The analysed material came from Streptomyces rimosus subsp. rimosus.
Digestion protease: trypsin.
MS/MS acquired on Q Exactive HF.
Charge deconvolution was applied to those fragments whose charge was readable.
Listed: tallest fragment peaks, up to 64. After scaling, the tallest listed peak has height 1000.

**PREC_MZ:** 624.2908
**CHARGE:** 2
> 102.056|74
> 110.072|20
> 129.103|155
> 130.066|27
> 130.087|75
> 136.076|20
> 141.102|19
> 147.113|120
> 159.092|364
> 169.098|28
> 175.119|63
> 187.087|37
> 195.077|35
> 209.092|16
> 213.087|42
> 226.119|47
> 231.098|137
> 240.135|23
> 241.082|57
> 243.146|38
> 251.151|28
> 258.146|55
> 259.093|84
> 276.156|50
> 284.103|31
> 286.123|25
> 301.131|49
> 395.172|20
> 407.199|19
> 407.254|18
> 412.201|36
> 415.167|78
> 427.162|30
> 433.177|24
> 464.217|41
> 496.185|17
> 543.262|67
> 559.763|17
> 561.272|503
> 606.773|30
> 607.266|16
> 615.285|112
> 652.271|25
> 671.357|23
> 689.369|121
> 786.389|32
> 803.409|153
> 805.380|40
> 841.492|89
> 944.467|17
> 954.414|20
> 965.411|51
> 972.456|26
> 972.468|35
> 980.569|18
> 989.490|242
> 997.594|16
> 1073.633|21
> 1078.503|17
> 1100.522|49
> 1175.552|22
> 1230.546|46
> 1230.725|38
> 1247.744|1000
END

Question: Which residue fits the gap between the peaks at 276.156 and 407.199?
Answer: Subtraction gives 131.043, which matches the residue mass of methionine (M) (131.040).

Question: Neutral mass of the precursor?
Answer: 1246.567 Da, found by subtracting 1.00728 from the m/z and multiplying the difference by 2.

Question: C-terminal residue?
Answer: The residue is lysine (K).

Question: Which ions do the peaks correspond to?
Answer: [(147.113, "y1 +K"), (276.156, "y2 +E"), (407.199, "y3 +M"), (464.217, "y4 +G"), (561.272, "y5 +P"), (689.369, "y6 +K"), (803.409, "y7 +N"), (989.490, "y8 +W"), (259.093, "b2 +EE"), (129.103, "y1-H2O"), (130.087, "y1-NH3"), (258.146, "y2-H2O"), (543.262, "y5-H2O"), (671.357, "y6-H2O"), (786.389, "y7-NH3"), (972.456, "y8-NH3"), (1100.522, "y9-H2O"), (241.082, "b2-H2O"), (427.162, "b3-H2O"), (954.414, "b8-H2O"), (102.056, "a1"), (231.098, "a2"), (615.285, "precursor-H2O++"), (243.146, "int. NK"), (286.123, "int. PGM"), (301.131, "int. WN"), (415.167, "int. PGME"), (159.092, "Imm-W")]

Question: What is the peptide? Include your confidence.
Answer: EEWNKPGMEK
Probability: 99%